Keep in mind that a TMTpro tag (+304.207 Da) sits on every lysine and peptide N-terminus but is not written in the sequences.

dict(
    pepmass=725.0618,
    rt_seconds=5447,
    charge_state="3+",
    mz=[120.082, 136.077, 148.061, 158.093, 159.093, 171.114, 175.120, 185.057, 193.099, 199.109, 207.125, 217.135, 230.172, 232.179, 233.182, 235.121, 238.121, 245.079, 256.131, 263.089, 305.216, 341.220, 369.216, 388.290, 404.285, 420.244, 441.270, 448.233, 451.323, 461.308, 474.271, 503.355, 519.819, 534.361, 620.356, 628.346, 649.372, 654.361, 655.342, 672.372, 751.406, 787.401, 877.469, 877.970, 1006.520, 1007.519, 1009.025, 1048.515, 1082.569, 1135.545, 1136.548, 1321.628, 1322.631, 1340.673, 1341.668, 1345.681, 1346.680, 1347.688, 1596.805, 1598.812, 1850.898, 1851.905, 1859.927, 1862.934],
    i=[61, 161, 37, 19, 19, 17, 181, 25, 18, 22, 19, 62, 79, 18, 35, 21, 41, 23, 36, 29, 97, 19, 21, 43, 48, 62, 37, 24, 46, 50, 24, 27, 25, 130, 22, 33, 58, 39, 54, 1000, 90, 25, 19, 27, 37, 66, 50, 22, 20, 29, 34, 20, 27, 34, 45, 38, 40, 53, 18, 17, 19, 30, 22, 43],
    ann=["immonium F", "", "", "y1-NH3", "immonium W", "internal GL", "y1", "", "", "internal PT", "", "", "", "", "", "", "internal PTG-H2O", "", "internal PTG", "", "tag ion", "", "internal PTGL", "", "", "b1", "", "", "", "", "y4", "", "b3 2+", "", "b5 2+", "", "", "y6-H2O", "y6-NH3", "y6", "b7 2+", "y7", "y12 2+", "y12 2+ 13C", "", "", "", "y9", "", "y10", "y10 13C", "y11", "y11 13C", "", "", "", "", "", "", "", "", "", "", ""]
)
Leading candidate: DKWSNFDPTGLER
Probability correct: 0.99
Molecular formula: C85[13C]14H151N21[15N]4O29
Theoretical neutral mass: 2172.1461 Da
Error: +8.0 ppm
Matched intensity: 56%
Protein's organism: Mus musculus

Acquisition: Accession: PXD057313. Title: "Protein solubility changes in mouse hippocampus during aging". Sample origin: Mus musculus. Experimental condition: run type: fraction series; material: hippocampus; fraction: 1. Proteolysis: trypsin. Spectra from Orbitrap Exploris 480, fragmentation method HCD.